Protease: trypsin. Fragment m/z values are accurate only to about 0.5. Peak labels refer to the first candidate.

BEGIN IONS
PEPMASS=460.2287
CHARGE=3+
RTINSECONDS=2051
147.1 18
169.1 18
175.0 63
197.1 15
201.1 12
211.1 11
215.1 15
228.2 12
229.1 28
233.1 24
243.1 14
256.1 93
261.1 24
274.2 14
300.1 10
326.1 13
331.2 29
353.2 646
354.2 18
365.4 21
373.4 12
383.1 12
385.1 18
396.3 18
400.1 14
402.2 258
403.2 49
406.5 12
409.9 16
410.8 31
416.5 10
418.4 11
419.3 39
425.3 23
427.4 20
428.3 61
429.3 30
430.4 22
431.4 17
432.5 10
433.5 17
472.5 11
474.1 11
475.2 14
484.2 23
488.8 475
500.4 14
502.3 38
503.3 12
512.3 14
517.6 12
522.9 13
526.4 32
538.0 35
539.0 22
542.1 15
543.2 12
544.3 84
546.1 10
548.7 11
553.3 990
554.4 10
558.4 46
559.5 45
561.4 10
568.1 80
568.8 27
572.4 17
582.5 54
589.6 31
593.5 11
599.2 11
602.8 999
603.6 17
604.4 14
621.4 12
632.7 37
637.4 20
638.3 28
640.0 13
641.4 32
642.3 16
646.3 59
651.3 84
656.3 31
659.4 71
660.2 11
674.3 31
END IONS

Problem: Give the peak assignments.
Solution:
256.1  b3-H2O
353.2  y5++
410.8  y6++
488.8  y8++
502.3  b5
503.3  b5 13C
544.3  y9-H2O++
553.3  y9++
602.8  y10++ or b11++
674.3  b7

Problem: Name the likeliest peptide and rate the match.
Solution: SSVEVGDTRSWR
Confidence: confident